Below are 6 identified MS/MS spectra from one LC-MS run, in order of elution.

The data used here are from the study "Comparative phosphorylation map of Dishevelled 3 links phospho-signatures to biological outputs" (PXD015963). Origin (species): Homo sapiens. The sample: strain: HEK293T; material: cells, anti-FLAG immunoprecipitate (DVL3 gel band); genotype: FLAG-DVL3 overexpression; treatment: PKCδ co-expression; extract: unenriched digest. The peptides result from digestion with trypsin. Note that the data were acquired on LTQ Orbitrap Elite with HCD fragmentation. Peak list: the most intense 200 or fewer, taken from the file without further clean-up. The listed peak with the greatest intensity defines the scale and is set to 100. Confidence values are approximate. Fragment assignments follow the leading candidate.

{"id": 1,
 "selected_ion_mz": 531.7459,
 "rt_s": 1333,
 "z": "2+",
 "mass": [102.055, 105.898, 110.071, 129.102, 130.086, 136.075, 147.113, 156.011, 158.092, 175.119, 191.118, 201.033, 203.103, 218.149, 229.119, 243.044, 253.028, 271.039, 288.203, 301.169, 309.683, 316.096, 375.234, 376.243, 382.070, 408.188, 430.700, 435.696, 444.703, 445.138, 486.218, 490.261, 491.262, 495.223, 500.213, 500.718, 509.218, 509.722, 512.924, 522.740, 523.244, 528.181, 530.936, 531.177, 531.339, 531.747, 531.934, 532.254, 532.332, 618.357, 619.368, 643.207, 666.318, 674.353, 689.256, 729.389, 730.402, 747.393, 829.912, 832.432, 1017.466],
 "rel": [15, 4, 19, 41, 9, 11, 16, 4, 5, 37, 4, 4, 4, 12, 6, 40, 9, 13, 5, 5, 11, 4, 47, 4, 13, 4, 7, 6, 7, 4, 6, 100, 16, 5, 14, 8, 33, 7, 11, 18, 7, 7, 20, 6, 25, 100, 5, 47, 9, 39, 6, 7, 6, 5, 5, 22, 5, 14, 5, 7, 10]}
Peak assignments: 102.055: immonium E, 158.092: y1-NH3, 175.119: y1, 288.203: y2, 301.169: y5-NH3++, 309.683: y5++, 316.096: b2, 375.234: y3, 445.138: b3, 490.261: y4, 491.262: y4 13C, 522.740: prec-H2O++, 523.244: prec-H2O++ 13C, 531.747: prec++, 532.254: prec++ 13C, 618.357: y5, 729.389: y6-H2O, 747.393: y6
Plausible peptides:
- C[+125.0477]SEKDSIR | probable, 90%

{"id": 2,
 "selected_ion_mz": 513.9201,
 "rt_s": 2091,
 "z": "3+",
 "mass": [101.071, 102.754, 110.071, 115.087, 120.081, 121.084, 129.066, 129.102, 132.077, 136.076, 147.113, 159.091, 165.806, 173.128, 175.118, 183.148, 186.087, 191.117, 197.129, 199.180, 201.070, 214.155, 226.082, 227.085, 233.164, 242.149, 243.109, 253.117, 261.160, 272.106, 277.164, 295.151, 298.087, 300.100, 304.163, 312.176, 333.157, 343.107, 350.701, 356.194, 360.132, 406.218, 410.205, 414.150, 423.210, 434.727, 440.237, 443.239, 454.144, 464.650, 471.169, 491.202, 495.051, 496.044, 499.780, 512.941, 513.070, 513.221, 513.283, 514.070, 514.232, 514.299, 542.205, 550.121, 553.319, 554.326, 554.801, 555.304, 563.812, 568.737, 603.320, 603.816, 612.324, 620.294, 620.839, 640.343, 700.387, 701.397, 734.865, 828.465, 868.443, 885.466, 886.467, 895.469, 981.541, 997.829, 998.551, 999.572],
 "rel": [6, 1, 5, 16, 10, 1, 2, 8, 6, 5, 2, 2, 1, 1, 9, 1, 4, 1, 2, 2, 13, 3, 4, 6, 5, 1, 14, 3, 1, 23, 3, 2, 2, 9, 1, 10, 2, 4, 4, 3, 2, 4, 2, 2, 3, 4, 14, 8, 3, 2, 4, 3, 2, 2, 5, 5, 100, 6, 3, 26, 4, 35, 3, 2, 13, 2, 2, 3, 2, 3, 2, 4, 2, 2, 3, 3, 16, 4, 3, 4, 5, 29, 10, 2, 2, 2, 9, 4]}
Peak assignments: 101.071: immonium Q, 110.071: immonium H, 120.081: immonium F, 121.084: immonium F 13C, 175.118: y1, 186.087: int(GQ), 214.155: int(QL-CO), 233.164: int(FL-CO), 242.149: int(QL), 243.109: int(NQ), 261.160: int(FL), 272.106: a2, 277.164: y4++, 295.151: y2-NH3, 300.100: b2, 312.176: y2, 333.157: int(GQF), 343.107: int(C[+125.0477]N), 350.701: y5++, 356.194: int(NQL), 406.218: y6-NH3++, 414.150: b3, 423.210: y3-NH3, 434.727: y7-NH3++, 440.237: y3, 443.239: y7++, 471.169: int(C[+125.0477]NQ), 499.780: y8++, 542.205: b4, 553.319: y4, 554.326: y4 13C, 555.304: y9-NH3++, 563.812: y9++, 612.324: y10-NH3++, 620.839: y10++, 700.387: y5, 734.865: y11++, 868.443: y7-NH3, 885.466: y7, 886.467: y7 13C, 981.541: y8-NH3, 998.551: y8
Plausible peptides:
- AC[+125.0477]NQLGQFLQHR | probable, 90%

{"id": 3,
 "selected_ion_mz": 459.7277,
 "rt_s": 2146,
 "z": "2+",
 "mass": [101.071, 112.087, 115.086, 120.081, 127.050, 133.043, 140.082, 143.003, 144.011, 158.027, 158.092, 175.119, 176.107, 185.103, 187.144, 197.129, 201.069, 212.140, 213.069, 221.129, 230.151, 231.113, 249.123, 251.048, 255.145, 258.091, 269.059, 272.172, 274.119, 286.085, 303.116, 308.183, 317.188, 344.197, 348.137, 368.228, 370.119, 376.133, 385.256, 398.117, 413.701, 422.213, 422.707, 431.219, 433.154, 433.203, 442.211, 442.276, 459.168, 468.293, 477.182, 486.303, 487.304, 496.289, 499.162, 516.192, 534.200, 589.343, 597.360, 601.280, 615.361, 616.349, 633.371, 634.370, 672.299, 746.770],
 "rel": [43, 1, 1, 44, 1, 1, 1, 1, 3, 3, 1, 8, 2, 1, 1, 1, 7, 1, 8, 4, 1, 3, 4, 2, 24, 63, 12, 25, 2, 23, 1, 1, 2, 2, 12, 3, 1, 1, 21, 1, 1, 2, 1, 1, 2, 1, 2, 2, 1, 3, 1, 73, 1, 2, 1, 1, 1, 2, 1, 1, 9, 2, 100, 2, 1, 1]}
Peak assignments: 112.087: immonium R-NH3, 120.081: immonium F, 158.092: y1-NH3, 175.119: y1, 221.129: int(FT-CO), 231.113: int(FT-H2O), 249.123: int(FT), 255.145: y2-NH3, 258.091: a2, 272.172: y2, 286.085: b2, 308.183: y5-H2O++, 317.188: y5++, 348.137: int(C[+125.0477]F-CO), 368.228: y3-NH3, 376.133: int(C[+125.0477]F), 385.256: y3, 422.213: y6-H2O++, 422.707: y6-NH3++, 431.219: y6++, 433.154: b3, 459.168: int(C[+125.0477]FT-H2O), 468.293: y4-H2O, 477.182: int(C[+125.0477]FT), 486.303: y4, 487.304: y4 13C, 516.192: b4-H2O, 534.200: b4, 615.361: y5-H2O, 616.349: y5-NH3, 633.371: y5, 634.370: y5 13C
Plausible peptides:
- GC[+125.0477]FTLPR | probable, 90%

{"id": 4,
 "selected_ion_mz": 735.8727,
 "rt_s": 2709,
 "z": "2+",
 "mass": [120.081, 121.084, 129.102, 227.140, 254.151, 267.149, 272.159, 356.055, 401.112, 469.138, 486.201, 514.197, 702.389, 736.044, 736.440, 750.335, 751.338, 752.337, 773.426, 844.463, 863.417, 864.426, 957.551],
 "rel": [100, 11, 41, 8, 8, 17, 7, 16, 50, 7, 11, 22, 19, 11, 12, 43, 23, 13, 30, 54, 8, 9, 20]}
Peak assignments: 401.112: b3, 486.201: a4, 514.197: b4, 702.389: y6, 773.426: y7, 844.463: y8, 957.551: y9
Plausible peptides:
- C[+125.0477]GDLLAASQVVNR | probable, 90%

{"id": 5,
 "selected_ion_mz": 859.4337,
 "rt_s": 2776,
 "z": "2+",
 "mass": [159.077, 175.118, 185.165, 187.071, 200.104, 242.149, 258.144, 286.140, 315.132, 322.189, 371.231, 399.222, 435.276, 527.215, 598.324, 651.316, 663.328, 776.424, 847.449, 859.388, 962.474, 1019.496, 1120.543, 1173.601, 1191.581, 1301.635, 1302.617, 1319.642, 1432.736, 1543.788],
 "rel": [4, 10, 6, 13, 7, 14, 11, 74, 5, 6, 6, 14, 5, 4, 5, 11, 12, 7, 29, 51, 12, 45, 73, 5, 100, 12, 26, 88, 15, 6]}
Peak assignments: 159.077: a2, 175.118: y1, 187.071: b2, 200.104: int(QA), 242.149: int(IQ), 258.144: a3, 286.140: b3, 322.189: y2, 371.231: a4, 399.222: b4, 435.276: y3, 598.324: b6, 651.316: y11-H2O++, 663.328: y4, 847.449: y6, 962.474: y7, 1019.496: y8, 1120.543: y9, 1191.581: y10, 1301.635: y11-H2O, 1302.617: y11-NH3, 1319.642: y11, 1432.736: y12
Plausible peptides:
- ADVIQATGDAIC[+125.0477]IFR | probable, 90%

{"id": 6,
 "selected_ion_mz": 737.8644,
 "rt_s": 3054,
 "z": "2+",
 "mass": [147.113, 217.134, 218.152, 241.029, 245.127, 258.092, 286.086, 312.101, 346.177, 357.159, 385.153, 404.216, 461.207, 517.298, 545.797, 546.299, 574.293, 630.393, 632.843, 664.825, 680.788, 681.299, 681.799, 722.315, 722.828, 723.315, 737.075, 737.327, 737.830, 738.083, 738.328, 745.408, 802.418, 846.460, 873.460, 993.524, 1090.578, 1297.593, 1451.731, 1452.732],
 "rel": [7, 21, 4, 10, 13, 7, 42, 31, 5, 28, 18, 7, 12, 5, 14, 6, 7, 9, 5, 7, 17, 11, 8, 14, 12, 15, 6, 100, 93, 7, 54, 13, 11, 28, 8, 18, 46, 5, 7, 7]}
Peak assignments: 147.113: y1, 217.134: int(PF-CO), 218.152: y2, 245.127: int(PF), 258.092: a2, 286.086: b2, 346.177: int(PFT), 357.159: a3, 385.153: b3, 404.216: y4, 461.207: int(PFTD), 517.298: y5, 545.797: y10++, 546.299: y10++ 13C, 630.393: y6, 745.408: y7, 846.460: y8, 993.524: y9, 1090.578: y10
Plausible peptides:
- C[+125.0477]GVPFTDLLDAAK | probable, 90%